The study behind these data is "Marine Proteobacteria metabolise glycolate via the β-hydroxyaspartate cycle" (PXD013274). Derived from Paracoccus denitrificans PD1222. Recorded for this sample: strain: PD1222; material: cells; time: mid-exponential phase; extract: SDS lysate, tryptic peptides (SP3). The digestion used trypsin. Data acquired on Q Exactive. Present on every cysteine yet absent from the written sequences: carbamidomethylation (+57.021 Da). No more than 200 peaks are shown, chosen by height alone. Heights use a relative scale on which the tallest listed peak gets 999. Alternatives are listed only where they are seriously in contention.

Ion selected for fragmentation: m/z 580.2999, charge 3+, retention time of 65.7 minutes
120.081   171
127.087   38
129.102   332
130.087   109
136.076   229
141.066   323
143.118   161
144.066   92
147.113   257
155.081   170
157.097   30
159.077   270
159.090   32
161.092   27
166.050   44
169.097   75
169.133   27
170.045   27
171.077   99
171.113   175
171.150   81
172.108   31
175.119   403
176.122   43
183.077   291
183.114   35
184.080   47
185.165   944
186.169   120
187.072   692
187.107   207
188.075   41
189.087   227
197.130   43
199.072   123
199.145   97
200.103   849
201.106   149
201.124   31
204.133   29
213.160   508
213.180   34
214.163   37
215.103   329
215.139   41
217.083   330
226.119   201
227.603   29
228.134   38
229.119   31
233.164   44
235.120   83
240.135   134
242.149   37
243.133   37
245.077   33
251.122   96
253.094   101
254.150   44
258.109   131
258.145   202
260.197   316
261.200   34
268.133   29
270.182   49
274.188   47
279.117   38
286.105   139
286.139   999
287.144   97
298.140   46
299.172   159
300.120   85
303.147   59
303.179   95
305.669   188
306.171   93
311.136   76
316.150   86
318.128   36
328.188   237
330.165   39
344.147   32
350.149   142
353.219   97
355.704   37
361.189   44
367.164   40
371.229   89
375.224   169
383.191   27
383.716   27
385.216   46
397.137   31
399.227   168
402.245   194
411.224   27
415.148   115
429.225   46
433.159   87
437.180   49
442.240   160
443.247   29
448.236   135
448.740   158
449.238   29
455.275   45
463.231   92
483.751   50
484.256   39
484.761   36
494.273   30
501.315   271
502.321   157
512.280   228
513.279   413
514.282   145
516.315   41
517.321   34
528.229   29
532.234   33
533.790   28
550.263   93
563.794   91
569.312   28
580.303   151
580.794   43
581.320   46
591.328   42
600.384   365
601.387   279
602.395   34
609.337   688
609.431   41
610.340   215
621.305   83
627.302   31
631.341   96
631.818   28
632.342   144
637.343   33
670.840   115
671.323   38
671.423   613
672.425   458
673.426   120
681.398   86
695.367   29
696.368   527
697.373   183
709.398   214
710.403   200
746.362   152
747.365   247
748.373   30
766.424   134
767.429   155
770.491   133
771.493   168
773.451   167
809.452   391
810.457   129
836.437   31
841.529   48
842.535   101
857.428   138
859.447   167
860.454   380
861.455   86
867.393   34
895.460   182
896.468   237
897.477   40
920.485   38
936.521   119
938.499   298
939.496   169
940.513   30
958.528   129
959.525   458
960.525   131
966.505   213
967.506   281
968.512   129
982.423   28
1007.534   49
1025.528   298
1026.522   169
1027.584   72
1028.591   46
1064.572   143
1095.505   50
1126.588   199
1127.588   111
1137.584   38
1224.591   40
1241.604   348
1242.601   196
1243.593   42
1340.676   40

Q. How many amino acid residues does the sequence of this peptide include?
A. It has 16 residues.

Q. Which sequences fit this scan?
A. {"ADVLVDTSELSPHDLK": 0.99}

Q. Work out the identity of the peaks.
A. 286.139 = b3, 187.072 = b2, 609.337 = y5, 696.368 = y6, 809.452 = y7, 1241.604 = y11, 129.102 = y1-H2O, 260.197 = y2, 1025.528 = y9, 938.499 = y8, 159.077 = a2, 147.113 = y1, 328.188 = int(DVL), 512.280 = y4, 610.340 = y5 M+1, 258.145 = a3, 1242.601 = y11 M+1, 697.373 = y6 M+1, 375.224 = y3, 939.496 = y8 M+1, 399.227 = b4, 580.303 = p 3+, 350.149 = int(PHD), 810.457 = y7 M+1, 670.840 = y12 2+, 130.087 = y1-NH3, 287.144 = b3 M+1, 463.231 = int(PHDL), 563.794 = y10 2+, 371.229 = a4, 433.159 = int(DTSE), 316.150 = int(VDT), 300.120 = int(TSE-H2O), 621.305 = y11 2+, 437.180 = int(SPHD), 298.140 = int(VDT-H2O), 591.328 = y5-H2O, 1243.593 = y11 M+2, 188.075 = b2 M+1, 1340.676 = y12, 330.165 = int(SEL), 920.485 = y8-H2O, 318.128 = int(TSE), 261.200 = y2 M+1, 494.273 = y4-H2O, 268.133 = b3-H2O
Probably mixed in: RVADAPVGEAVAVVVQR, charge 3, m/z 579.33; its peaks: 175.119 = y1, 303.179 = y2, 402.245 = y3, 442.240 = b4, 501.315 = y4, 513.279 = b5, 600.384 = y5, 671.423 = y6, 709.398 = b7, 766.424 = b8, 770.491 = y7, 841.529 = y8, 895.460 = b9, 966.505 = b10, 1027.584 = y10